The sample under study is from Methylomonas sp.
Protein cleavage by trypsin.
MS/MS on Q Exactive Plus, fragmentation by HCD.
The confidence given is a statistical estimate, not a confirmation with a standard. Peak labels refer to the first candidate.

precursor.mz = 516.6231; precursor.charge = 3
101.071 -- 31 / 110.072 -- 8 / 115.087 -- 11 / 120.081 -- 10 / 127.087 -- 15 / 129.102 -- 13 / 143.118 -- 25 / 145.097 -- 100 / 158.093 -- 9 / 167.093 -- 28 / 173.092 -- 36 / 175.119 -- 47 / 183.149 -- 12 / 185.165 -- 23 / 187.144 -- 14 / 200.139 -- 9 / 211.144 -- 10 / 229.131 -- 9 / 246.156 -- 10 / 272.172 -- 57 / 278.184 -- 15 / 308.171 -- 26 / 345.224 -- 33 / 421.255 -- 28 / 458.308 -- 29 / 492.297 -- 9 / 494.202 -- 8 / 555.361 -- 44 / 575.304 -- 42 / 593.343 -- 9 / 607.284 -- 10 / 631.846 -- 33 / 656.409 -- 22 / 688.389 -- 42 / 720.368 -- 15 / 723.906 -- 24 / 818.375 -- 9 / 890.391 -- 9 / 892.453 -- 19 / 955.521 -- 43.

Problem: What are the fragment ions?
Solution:
| m/z | ion |
|---|---|
| 175.119 | y1 +R |
| 246.156 | y2 +A |
| 345.224 | y3 +V |
| 458.308 | y4 +L |
| 555.361 | y5 +P |
| 278.184 | y5^2 |
| 656.409 | y6 +T |
| 955.521 | y9 +PSD |
| 575.304 | y10^2 +H(cam) |
| 631.846 | y11^2 +L |
| 688.389 | y12^2 +I |
| 723.906 | y13^2 +A |
| 173.092 | b2 +TA |
| 593.343 | b5 +ILH(cam) |
| 892.453 | b8 +PSD |
| 158.093 | y1-NH3 |
| 229.131 | y2-NH3 |
| 145.097 | a2 |
| 183.149 | PL-CO internal |
| 211.144 | PL internal |
| 308.171 | LH(cam) internal |
| 421.255 | ILH(cam) internal |
| 494.202 | H(cam)PSD internal |
| 110.072 | Imm-H |

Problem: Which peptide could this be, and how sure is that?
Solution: TAILH(cam)PSDTPLVAR
Confidence: 90%

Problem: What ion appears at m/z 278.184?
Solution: That's y5^2 at m/z 278.184, in other words the last 5 residues (PLVAR), charge 2+.

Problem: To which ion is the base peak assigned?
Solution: The signal at m/z 145.097 corresponds to a2, namely the first 2 residues (TA), charge 1+, minus CO.

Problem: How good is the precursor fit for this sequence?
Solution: Since the calculated m/z is 516.6229, the error works out to +0.5 ppm.

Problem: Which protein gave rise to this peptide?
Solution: Large ribosomal subunit protein bL35 (rpmI, A0A177MSE9, Methylomonas methanica), residues 47 to 60 (shared; other genes: 1).